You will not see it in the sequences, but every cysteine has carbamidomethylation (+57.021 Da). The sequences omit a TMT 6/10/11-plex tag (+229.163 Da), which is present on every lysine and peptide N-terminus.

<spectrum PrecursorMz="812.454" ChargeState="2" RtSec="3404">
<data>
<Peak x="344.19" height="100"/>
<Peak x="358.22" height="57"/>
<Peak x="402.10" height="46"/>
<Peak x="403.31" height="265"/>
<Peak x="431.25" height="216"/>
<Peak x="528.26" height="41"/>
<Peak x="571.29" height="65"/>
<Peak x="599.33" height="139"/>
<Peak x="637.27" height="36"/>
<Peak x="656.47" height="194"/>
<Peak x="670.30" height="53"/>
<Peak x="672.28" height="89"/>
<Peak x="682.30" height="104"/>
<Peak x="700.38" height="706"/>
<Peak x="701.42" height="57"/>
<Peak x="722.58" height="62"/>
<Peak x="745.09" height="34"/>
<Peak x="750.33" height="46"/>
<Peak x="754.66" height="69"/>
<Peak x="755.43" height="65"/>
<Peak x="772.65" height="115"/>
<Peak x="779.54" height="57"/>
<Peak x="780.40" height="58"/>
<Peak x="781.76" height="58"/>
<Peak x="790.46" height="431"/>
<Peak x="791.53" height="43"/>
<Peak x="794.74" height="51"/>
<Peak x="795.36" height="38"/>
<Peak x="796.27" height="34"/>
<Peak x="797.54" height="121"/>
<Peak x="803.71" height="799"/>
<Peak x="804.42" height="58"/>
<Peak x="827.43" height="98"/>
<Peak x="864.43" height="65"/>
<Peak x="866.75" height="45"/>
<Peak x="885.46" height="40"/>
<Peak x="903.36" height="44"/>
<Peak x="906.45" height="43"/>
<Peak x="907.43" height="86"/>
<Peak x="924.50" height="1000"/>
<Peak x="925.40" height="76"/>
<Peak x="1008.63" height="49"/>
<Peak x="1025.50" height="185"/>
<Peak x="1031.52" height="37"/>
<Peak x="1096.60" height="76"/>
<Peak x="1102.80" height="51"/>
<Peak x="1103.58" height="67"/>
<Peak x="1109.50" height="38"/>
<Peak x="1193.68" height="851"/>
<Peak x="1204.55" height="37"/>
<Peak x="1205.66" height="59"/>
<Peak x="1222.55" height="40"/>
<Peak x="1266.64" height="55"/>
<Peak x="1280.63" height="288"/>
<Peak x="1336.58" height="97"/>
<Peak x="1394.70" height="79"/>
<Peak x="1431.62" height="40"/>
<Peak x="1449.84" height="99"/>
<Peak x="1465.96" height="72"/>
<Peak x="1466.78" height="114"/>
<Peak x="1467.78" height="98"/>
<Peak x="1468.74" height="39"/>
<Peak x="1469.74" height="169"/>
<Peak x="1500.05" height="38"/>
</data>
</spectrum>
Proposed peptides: {"NSPATPPNTLNLR": "99%"}
Modifications: only the fixed ones | Elemental formula: C67[13C]4H119N20[15N]O22 | Monoisotopic mass: 1622.8943 Da | Cleavages seen: 10 of 12 | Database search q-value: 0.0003 | Protein match: Amyloid beta precursor protein binding family B member 2 (APBB2, Q92870) | Protein positions: 30-42 | Taxon: Homo sapiens | Precursor neutral mass: 1622.893 Da
Peak identities:
- b1, 344.19
- y3, 402.10
- a2, 403.31
- b2, 431.25
- b3, 528.26
- a4, 571.29
- b4, 599.33
- a5, 672.28
- b5-H2O, 682.30
- b5, 700.38
- b5 M+1, 701.42
- b6-H2O, 779.54
- b6-NH3, 780.40
- b6, 797.54
- precursor-H2O²⁺, 803.71
- y7, 827.43
- y8-H2O, 906.45
- y8-NH3, 907.43
- y8, 924.50
- y8 M+1, 925.40
- y9, 1025.50
- y10, 1096.60
- b9, 1109.50
- y11, 1193.68
- b10-H2O, 1204.55
- b10-NH3, 1205.66
- b10, 1222.55
- y12, 1280.63
- b11, 1336.58
- b12, 1449.84

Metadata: The sample derives from Homo sapiens. Conditions of this sample: fraction: 18. Proteins were digested with trypsin. Tandem mass spectra were obtained on Orbitrap Fusion Lumos by means of CID fragmentation. MS2 resolution: low (0.5 m/z tolerance).